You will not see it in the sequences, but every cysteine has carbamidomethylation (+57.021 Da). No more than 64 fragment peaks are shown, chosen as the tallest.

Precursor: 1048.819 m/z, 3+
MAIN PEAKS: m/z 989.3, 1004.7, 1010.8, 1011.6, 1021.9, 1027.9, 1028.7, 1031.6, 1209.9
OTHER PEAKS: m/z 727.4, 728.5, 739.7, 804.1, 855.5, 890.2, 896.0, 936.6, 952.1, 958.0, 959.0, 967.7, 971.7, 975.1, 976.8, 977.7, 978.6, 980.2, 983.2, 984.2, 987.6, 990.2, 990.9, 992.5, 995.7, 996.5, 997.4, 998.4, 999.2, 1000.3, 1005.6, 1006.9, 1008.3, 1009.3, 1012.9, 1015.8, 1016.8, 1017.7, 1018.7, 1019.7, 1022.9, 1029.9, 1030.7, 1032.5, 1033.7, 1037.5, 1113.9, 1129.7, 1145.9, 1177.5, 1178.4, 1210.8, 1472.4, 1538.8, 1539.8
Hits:
  LTWASHEKM(ox)HEGDEGPGHHHKPGLGEGTP (confidence 0.80)
Measured neutral mass: 3143.435 Da
Annotation:
1010.8,b28(3+)
1209.9,b21(2+)
804.1,y16(2+)
977.7,y27(3+)
992.5,y10
727.4,y8
855.5,y9
1008.3,b18(2+)
739.7,y15(2+)
1539.8,b13 M+1
1538.8,b13
1129.7,y11
896.0,b24(3+)

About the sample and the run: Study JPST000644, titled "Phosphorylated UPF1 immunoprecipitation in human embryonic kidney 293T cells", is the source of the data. Source species: Homo sapiens. Protein cleavage by trypsin. Instrument = LTQ Orbitrap Elite. MS2 resolution: low (0.5 m/z tolerance).